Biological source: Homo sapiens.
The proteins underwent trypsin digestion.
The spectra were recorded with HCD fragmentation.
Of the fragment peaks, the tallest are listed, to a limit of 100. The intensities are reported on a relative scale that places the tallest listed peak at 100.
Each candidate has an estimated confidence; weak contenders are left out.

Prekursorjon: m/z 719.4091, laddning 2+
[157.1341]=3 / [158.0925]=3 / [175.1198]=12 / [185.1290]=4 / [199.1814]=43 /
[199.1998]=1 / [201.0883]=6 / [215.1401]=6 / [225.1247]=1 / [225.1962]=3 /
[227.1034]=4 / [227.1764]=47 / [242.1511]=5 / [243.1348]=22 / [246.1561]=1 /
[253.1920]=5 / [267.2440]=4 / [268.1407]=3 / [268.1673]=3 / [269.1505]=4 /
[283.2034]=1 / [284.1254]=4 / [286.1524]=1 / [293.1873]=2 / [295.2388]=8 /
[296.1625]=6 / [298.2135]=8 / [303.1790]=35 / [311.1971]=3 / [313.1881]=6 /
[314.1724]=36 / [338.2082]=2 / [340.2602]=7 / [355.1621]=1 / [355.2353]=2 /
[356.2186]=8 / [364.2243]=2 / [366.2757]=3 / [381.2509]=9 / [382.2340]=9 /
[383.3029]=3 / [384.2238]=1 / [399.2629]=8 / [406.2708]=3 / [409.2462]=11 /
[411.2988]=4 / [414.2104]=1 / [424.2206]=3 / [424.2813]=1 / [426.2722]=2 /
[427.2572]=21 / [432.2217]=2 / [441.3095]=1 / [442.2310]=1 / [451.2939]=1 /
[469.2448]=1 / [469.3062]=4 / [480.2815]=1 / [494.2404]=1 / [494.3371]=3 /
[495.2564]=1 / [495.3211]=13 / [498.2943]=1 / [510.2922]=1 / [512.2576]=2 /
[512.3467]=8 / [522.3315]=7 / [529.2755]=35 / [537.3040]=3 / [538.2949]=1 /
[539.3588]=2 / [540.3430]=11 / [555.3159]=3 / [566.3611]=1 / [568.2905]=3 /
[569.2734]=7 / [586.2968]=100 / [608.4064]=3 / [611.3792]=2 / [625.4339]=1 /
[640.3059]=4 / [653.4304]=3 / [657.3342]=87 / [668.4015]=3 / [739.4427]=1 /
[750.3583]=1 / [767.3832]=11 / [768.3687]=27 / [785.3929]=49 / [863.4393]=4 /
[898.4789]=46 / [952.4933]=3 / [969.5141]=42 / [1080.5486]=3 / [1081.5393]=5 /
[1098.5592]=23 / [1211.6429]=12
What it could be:
1) LLLQ[+0.9840]ALQAGPEGAR | 99%
Modifications: deamidation on Q4
Chemical formula: C63H108N18O20
Calculated monoisotopic mass: 1436.7987 Da
Precursor mass error: +3.4 ppm
Backbone bonds with an ion: 12 of 13
Source protein: Fanconi anemia group E protein (FANCE, Q9HB96)
Location: 28-41
Stretches of unproven order: none
Fragment assignments: 586.2968 is y6, 657.3342 is y7, 785.3929 is y8, 227.1764 is b2, 898.4789 is y9, 199.1814 is a2, 969.5141 is y10, 314.1724 is internal-LQ[+0.9840]A, 529.2755 is y5, 303.1790 is y3, 768.3687 is y8-NH3, 1098.5592 is y11, 243.1348 is internal-LQ[+0.9840], 427.2572 is internal-LLQ[+0.9840]A, 175.1198 is y1, 1211.6429 is y12, 540.3430 is b5, 767.3832 is y8-H2O, 512.3467 is a5, 356.2186 is internal-LLQ[+0.9840], 569.2734 is y6-NH3, 522.3315 is b5-H2O, 340.2602 is b3, 313.1881 is internal-ALQ, 215.1401 is internal-LQ[+0.9840]-CO, 201.0883 is internal-Q[+0.9840]A, 242.1511 is internal-LQ, 1081.5393 is y11-NH3, 185.1290 is internal-AL, 284.1254 is internal-GPE, 640.3059 is y7-NH3, 469.3062 is b4, 227.1034 is internal-PE, 568.2905 is y6-H2O, 952.4933 is y10-NH3, 1080.5486 is y11-H2O, 653.4304 is b6, 158.0925 is y1-NH3, 157.1341 is internal-AL-CO, 432.2217 is y4, 246.1561 is y2, 451.2939 is b4-H2O, 442.2310 is internal-Q[+0.9840]ALQ, 286.1524 is y3-NH3, 441.3095 is a4, 625.4339 is a6, 355.1621 is internal-AGPE, 384.2238 is internal-ALQA, 414.2104 is y4-H2O